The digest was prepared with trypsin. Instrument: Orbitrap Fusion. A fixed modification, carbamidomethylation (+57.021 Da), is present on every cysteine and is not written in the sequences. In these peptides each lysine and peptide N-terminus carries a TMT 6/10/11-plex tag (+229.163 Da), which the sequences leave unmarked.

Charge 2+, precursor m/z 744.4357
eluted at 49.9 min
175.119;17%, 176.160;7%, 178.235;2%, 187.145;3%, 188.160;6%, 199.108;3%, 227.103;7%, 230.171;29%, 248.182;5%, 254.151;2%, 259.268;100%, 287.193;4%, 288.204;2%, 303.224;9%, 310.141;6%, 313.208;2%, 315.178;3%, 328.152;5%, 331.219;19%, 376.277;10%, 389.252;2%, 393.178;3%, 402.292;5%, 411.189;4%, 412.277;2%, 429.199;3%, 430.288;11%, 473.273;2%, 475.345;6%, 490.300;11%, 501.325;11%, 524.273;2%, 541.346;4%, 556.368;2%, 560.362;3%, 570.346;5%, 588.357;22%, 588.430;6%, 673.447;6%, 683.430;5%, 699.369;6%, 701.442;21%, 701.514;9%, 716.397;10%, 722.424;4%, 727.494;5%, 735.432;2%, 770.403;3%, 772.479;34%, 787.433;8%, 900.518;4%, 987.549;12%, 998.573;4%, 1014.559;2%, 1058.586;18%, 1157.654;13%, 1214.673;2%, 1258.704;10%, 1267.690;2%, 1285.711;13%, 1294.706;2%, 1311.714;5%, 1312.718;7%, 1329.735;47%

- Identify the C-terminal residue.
  The residue is arginine (R).

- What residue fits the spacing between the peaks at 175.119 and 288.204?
  A residue mass of 113.084, that of leucine or isoleucine (L/I), matches the observed gap of 113.085.

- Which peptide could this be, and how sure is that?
  #1 TVASLAPETTIR | very high

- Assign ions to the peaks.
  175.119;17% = y1, 176.160;7% = ?, 178.235;2% = ?, 187.145;3% = ?, 188.160;6% = ?, 199.108;3% = int(PE-CO), 227.103;7% = int(PE), 230.171;29% = cleaved tag, 248.182;5% = ?, 254.151;2% = ?, 259.268;100% = ?, 287.193;4% = ?, 288.204;2% = y2, 303.224;9% = a1, 310.141;6% = int(PET-H2O), 313.208;2% = ?, 315.178;3% = ?, 328.152;5% = int(PET), 331.219;19% = b1, 376.277;10% = ?, 389.252;2% = y3, 393.178;3% = ?, 402.292;5% = a2, 411.189;4% = ?, 412.277;2% = b2-H2O, 429.199;3% = int(PETT), 430.288;11% = b2, 473.273;2% = y4-NH3, 475.345;6% = ?, 490.300;11% = y4, 501.325;11% = b3, 524.273;2% = ?, 541.346;4% = ?, 556.368;2% = ?, 560.362;3% = a4, 570.346;5% = b4-H2O, 588.357;22% = b4, 588.430;6% = ?, 673.447;6% = a5, 683.430;5% = b5-H2O, 699.369;6% = y6-NH3, 701.442;21% = b5, 701.514;9% = ?, 716.397;10% = y6, 722.424;4% = ?, 727.494;5% = ?, 735.432;2% = precursor-H2O^2, 770.403;3% = y7-NH3, 772.479;34% = b6, 787.433;8% = y7, 900.518;4% = y8, 987.549;12% = y9, 998.573;4% = b8, 1014.559;2% = ?, 1058.586;18% = y10, 1157.654;13% = y11, 1214.673;2% = ?, 1258.704;10% = ?, 1267.690;2% = ?, 1285.711;13% = ?, 1294.706;2% = ?, 1311.714;5% = ?, 1312.718;7% = ?, 1329.735;47% = ?